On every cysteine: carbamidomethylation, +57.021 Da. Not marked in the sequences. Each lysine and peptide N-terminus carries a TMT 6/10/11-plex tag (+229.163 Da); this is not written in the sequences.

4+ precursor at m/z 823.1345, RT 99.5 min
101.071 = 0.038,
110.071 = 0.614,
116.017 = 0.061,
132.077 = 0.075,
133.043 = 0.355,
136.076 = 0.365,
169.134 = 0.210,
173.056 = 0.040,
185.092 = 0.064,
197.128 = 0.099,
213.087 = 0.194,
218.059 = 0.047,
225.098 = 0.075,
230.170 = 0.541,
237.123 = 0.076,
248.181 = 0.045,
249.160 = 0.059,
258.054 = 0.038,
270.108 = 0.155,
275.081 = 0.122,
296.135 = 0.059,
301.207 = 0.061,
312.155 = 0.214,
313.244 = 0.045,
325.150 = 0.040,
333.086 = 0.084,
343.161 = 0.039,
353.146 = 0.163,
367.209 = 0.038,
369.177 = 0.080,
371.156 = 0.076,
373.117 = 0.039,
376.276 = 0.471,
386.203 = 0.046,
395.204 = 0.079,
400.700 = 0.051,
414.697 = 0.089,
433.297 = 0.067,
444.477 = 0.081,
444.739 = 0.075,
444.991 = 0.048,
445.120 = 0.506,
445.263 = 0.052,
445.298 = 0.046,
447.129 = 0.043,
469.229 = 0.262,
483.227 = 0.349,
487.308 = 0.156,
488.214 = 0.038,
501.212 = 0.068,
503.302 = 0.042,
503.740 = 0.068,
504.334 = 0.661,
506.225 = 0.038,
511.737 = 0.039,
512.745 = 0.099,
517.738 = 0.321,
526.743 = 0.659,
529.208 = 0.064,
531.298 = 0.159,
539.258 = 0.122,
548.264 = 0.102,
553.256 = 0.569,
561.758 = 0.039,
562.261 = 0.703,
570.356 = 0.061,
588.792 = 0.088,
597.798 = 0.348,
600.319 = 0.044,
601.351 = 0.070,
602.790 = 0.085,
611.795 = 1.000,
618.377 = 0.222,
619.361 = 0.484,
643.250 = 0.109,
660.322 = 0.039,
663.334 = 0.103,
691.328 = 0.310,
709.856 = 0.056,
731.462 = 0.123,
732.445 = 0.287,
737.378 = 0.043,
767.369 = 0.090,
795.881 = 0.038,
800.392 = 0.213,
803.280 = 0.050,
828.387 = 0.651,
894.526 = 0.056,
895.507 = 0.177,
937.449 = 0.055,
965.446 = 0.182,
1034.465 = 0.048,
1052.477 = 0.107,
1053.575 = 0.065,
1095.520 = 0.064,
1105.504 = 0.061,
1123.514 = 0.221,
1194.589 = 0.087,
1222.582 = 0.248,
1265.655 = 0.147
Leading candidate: ATECHHSAVPVDGCNCPDGTYLN(+0.98)QK (probable, 95%)
Chemical formula: C131[13C]8H215N37[15N]2O47S3 | Error: +2.6 ppm | Bonds covered: 19 of 24 | Measured neutral mass: 3288.509 Da | Stretches of unproven order: T2-E3, C14-C16, P17-D18, G19-T20
Peak assignments: y1 at 376.276, y2 at 504.334, y3 at 619.361, y4 at 732.445, y5 at 895.507, y7 at 1053.575, y9 at 1265.655, y16(2+) at 1034.465, b1 at 301.207, b3 at 531.298, b4 at 691.328, b5 at 828.387, b5(2+) at 414.697, b6 at 965.446, b6(2+) at 483.227, b7 at 1052.477, b7(2+) at 526.743, b8 at 1123.514, b8(2+) at 562.261, b9 at 1222.582, b9(2+) at 611.795, b10(2+) at 660.322, b11(2+) at 709.856, b12(2+) at 767.369, b13(2+) at 795.881, y2-NH3 at 487.308, y3-H2O at 601.351, b7-H2O(2+) at 517.738, b8-H2O at 1105.504, b8-H2O(2+) at 553.256, b9-H2O(2+) at 602.790, a3 at 503.302, a4 at 663.334, a5 at 800.392, a6 at 937.449, a8 at 1095.520, a9 at 1194.589, int(VP-CO) at 169.134, int(DG) at 173.056, int(PD-CO) at 185.092, int(VP) at 197.128, int(PD) at 213.087, int(GC) at 218.059, int(HS) at 225.098, int(PDG) at 270.108, int(CN) at 275.081, int(HSA) at 296.135, int(PVD) at 312.155, int(DGC) at 333.086, int(PVDG) at 369.177, int(PDGT) at 371.156, int(CPD) at 373.117, int(HSAV) at 395.204, int(DGCN) at 447.129, int(PVDGC) at 529.208, int(PVDGCN) at 643.250, Q immonium at 101.071, H immonium at 110.071, C(cam) immonium at 133.043, Y immonium at 136.076, intact tag at 230.170

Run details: The sample derives from Homo sapiens. Sample conditions: material: seminal plasma. The protein sample was treated with trypsin for digestion. MS instrument: LTQ Orbitrap Velos | fragmentation: HCD.